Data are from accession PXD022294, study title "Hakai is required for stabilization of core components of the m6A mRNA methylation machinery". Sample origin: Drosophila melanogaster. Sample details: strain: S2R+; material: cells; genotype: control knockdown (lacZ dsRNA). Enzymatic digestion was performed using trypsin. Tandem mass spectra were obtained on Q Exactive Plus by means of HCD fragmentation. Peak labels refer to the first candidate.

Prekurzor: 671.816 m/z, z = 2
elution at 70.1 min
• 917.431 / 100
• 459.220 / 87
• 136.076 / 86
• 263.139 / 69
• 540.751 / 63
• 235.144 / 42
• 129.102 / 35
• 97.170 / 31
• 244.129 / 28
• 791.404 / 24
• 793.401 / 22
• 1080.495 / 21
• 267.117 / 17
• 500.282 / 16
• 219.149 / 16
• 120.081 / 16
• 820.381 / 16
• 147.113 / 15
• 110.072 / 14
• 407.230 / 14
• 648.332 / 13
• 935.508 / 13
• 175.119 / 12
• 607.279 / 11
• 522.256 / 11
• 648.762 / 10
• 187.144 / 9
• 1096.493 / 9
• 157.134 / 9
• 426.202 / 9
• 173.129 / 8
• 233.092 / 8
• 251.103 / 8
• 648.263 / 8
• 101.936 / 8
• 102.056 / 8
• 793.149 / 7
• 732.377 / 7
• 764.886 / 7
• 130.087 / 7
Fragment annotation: {"y1 +R": 175.119, "y6": 648.332, "y8 +GD": 820.381, "y9 +P": 917.431, "y9^2+": 459.220, "y10 +Y": 1080.495, "y10^2+": 540.751, "b2 +YV": 263.139, "b3 +Y": 426.202, "a2": 235.144, "imm. Y": 136.076}
Putative peptide: YVYPGDSSPTTR, probability 90%
PTMs: none
Formula: C59H87N15O21
Share of listed intensity explained: 57%
Order taken from the database: Y1-V2, G5-D6, S7-T11